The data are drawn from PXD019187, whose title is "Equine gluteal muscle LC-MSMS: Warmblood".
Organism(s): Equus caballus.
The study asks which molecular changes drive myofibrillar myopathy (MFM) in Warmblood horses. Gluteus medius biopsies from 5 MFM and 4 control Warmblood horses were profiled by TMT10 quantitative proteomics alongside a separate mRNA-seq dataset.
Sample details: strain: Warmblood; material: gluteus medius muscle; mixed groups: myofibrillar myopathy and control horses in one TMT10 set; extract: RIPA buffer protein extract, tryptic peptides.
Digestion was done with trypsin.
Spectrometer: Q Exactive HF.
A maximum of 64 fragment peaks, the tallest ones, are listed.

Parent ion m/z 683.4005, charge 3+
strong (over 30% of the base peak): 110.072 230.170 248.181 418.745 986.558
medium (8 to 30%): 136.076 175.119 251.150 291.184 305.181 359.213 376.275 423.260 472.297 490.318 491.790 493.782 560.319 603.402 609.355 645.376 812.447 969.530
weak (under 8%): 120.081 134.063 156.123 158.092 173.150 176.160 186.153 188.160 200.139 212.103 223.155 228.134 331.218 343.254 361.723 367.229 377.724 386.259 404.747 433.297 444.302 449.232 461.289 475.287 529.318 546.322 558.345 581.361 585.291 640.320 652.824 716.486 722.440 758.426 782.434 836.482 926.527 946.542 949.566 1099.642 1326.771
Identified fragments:
175.119: y1 +R
986.558: y6
493.782: y6++
1099.642: y7 +I
1326.771: y9 +NL
359.213: b1 +[TMT6plex]-E
472.297: b2 +L
609.355: b3 +H
305.181: b3++
722.440: b4 +I
361.723: b4++
836.482: b5 +N
418.745: b5++
949.566: b6 +L
475.287: b6++
158.092: y1-NH3
969.530: y6-NH3
331.218: a1
444.302: a2
581.361: a3
200.139: internal IN-CO
212.103: internal PN
223.155: internal LH-CO
228.134: internal IN
251.150: internal LH
812.447: internal PNK[TMT6plex]QD
110.072: Imm-H
230.170: intact tag
Peptide matches:
  [TMT6plex]-ELHINLIPNK[TMT6plex]QDR: near certain
Modified residues: a TMT 6/10/11-plex tag on the N-terminus and a TMT 6/10/11-plex tag on K10
Elemental formula: C85[13C]8H156N24[15N]2O25
Monoisotopic mass: 2047.1944 Da
Mass error: -7.2 ppm
Explained intensity: 63%
Backbone bonds with an ion: 8 of 12
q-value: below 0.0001
Protein's organism: Equus caballus
Order not shown by the fragments: P8-D12